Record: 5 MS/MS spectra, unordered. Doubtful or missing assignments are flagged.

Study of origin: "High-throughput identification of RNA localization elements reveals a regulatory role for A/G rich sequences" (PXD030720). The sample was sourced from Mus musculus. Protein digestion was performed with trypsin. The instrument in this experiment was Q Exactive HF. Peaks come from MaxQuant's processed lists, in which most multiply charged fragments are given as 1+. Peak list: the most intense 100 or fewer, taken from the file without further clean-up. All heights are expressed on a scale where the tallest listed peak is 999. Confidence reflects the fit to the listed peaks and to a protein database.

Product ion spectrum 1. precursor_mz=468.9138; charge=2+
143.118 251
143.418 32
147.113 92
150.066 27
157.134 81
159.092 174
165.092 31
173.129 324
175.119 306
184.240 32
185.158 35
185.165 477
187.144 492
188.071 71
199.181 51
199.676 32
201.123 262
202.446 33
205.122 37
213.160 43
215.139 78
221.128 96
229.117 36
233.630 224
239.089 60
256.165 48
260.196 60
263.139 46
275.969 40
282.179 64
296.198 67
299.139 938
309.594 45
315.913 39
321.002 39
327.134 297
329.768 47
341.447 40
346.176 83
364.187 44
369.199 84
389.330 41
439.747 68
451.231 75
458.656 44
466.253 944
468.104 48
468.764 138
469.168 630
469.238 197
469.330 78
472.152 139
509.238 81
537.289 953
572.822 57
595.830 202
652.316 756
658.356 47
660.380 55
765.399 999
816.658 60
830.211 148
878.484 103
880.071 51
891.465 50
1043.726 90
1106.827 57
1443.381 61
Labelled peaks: no assignments
Likeliest peptide: unassigned

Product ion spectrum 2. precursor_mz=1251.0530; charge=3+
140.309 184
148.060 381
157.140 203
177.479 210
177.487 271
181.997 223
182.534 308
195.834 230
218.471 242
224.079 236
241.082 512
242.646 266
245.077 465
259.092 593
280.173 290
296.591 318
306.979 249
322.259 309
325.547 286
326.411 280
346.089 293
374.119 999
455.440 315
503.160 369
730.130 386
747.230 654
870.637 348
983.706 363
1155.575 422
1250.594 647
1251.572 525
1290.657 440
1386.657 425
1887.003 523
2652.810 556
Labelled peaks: no assignments
Likeliest peptide: unknown

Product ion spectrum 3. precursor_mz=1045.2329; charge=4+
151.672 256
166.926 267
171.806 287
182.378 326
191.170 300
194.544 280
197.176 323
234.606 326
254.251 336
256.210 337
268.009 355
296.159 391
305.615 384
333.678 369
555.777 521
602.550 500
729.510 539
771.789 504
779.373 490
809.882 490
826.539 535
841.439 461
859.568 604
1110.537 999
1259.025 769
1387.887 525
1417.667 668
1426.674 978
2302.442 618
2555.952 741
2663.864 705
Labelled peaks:
ion	m/z
y7	841.44
y10 +PGD	1110.54
y10^2	555.78
y26-NH3^2	1417.67
b3-H2O	296.16
Likeliest peptide: EIAEQADEDNIVDAAENNSGEQRPMEIVPGDPENKEPK (0.60)

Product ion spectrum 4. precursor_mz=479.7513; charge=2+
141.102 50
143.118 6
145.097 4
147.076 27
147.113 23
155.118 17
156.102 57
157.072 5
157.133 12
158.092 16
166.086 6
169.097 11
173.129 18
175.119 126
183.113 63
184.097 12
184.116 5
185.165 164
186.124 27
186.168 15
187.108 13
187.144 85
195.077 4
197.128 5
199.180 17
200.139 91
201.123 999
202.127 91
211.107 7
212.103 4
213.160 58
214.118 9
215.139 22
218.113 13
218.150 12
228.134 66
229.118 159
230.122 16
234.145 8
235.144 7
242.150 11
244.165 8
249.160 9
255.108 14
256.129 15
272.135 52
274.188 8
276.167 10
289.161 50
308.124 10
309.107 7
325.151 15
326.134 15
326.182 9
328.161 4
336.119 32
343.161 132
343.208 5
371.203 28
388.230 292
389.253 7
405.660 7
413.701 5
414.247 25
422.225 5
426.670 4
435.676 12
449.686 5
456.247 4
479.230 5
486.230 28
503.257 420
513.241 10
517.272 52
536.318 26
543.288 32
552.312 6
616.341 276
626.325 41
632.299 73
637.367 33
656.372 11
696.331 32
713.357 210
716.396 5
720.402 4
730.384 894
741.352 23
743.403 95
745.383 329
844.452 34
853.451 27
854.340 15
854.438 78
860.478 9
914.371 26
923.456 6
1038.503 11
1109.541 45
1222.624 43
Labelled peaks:
ion	m/z
y1 +R	175.12
y2 +N	289.16
y3 +V	388.23
y4 +D	503.26
y5 +L	616.34
y6 +N	730.38
b2 +DI	229.12
b3 +N	343.16
b4 +L	456.25
y1-NH3	158.09
y2-NH3	272.14
y3-NH3	371.20
y4-NH3	486.23
y6-NH3	713.36
b2-H2O	211.11
b3-H2O	325.15
b3-NH3	326.13
a2	201.12
internal VN-CO	186.12
internal IN-CO	200.14
internal VN	214.12
internal IN	228.13
a2+i	202.13
b2+i	230.12
Likeliest peptide: DINLDVNR (0.90)
Elemental formula: C39H67N13O15
Monoisotopic mass: 957.4880 Da
Explained intensity: 66%
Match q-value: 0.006

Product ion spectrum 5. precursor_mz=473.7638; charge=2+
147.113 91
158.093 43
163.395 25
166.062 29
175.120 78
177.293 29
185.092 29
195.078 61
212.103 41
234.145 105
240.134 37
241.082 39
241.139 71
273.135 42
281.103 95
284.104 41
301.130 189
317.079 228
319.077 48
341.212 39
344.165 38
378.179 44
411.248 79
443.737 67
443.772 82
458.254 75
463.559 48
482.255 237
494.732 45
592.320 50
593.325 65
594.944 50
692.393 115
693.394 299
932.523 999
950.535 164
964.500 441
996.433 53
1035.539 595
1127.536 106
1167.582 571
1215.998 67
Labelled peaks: no assignments
Likeliest peptide: no reliable match